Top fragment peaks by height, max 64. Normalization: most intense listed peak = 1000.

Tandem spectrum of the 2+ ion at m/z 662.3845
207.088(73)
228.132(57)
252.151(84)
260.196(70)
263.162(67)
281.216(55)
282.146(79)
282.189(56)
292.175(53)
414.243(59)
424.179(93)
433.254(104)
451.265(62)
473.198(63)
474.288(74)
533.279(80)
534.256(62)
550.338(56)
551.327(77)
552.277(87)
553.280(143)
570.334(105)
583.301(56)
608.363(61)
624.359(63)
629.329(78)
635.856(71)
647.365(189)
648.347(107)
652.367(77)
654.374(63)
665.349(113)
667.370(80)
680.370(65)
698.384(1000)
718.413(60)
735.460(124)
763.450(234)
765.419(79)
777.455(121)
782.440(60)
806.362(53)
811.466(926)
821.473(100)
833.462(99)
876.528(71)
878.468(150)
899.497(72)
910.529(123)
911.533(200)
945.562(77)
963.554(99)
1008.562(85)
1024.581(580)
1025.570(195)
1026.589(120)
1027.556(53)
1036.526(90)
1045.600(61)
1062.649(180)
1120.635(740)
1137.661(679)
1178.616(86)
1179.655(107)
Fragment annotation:
228.132  internal LN
451.265  internal LHSL
474.288  y(4)
680.370  y(6)-H2O
698.384  y(6)
763.450  b(7)
811.466  y(7)
833.462  b(8)-NH3
910.529  y(8)
945.562  b(9)-H2O
963.554  b(9)
1024.581  y(9)
1045.600  b(10)-NH3
1062.649  b(10)
1120.635  y(10)-NH3
1137.661  y(10)
Top hit: SVLNVLHSLVDK
Probability correct: 99%
Lower-ranked matches: n/a
Mods: none; Chemical formula: C59H102N16O18; Calculated monoisotopic mass: 1322.7558 Da; Precursor error: -1.0 ppm; Share of listed intensity explained: 54%; Cleavages seen: 9 of 11; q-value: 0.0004; Source protein: Eukaryotic translation initiation factor 3 subunit L (Eif3l, Q8QZY1); Position in protein: 226-237; Protein's organism: Mus musculus; Measured neutral mass: 1322.754 Da; Specificity: one end was not made by the enzyme

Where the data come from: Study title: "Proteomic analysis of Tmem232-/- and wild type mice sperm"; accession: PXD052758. The sample originates from Mus musculus. The protein sample was treated with trypsin for digestion. Spectra from timsTOF Pro. Peaks come from MaxQuant's processed lists, in which most multiply charged fragments are given as 1+.